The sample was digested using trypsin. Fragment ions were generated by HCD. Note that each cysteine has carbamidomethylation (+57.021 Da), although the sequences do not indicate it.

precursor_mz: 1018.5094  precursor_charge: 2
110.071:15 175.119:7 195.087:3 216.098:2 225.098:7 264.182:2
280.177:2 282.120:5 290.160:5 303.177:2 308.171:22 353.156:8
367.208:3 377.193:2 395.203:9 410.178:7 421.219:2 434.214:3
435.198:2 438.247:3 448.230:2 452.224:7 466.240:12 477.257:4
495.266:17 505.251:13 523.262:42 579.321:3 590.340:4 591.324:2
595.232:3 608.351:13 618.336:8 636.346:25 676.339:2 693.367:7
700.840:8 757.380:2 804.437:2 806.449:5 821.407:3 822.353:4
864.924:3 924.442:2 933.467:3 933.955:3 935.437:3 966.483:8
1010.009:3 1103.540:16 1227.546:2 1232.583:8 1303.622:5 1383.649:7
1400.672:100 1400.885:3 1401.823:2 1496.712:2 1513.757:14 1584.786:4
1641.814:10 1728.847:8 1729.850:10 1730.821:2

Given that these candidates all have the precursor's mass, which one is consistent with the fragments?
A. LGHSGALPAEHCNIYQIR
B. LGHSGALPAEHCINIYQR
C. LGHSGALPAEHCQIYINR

B, which is LGHSGALPAEHCINIYQR. Tally of matched b and y ions: 23 for A, 25 for B and 22 for C.

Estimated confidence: almost certain
What each peak is: 110.07 = imm. H, 175.12 = y1, 195.09 = GH internal, 216.10 = SGA internal, 225.10 = HS internal, 280.18 = a3, 282.12 = GHS internal, 290.16 = b3-H2O, 303.18 = y2, 308.17 = b3, 353.16 = HSGA internal, 367.21 = a4, 377.19 = b4-H2O, 395.20 = b4, 434.21 = b5-H2O, 435.20 = PAEH internal, 448.23 = y3-H2O, 452.22 = b5, 466.24 = y3, 495.27 = a6, 505.25 = b6-H2O, 523.26 = b6, 579.32 = y4, 595.23 = PAEHC internal, 608.35 = a7, 618.34 = b7-H2O, 636.35 = b7, 676.34 = y5-NH3, 693.37 = y5, 700.84 = y11 2+, 757.38 = y12 2+, 804.44 = b9, 806.45 = y6, 821.41 = y14 2+, 864.92 = y15 2+, 924.44 = y16-H2O 2+, 966.48 = y7, 1103.54 = y8, 1232.58 = y9, 1303.62 = y10, 1383.65 = y11-NH3, 1400.67 = y11, 1513.76 = y12, 1584.79 = y13, 1641.81 = y14, 1728.85 = y15, 1729.85 = y15 M+1